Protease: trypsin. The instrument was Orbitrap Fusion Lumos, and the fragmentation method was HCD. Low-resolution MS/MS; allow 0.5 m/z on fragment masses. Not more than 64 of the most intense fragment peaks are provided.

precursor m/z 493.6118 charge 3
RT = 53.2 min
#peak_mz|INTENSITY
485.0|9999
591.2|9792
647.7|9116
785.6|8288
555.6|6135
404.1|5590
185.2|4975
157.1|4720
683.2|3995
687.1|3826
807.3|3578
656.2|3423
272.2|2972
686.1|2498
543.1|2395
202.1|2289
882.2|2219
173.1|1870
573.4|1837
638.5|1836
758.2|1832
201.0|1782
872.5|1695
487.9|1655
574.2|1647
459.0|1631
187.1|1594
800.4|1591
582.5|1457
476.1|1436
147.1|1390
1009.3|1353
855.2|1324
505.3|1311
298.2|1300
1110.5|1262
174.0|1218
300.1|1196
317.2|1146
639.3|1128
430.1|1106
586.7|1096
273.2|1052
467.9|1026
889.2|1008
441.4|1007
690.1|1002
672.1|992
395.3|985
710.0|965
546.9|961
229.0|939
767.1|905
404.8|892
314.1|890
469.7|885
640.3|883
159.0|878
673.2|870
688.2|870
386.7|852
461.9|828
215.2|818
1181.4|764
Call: IALATSDPHALLEK
Chance of being right: 99%
Formula: C66H111N17O21
Theoretical neutral mass: 1477.8140 Da
Mass error: -0.3 ppm
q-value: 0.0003
Measured neutral mass: 1477.814 Da
Fragment ions: 147.1: y1, 157.1: a2, 185.2: b2, 298.2: b3, 404.1: y7(2+), 461.9: y8(2+), 487.9: prec-H2O(3+), 505.3: y9(2+), 555.6: y10(2+), 573.4: y5, 591.2: y11(2+), 647.7: y12(2+), 683.2: y13(2+), 807.3: y7, 1110.5: y10, 1181.4: y11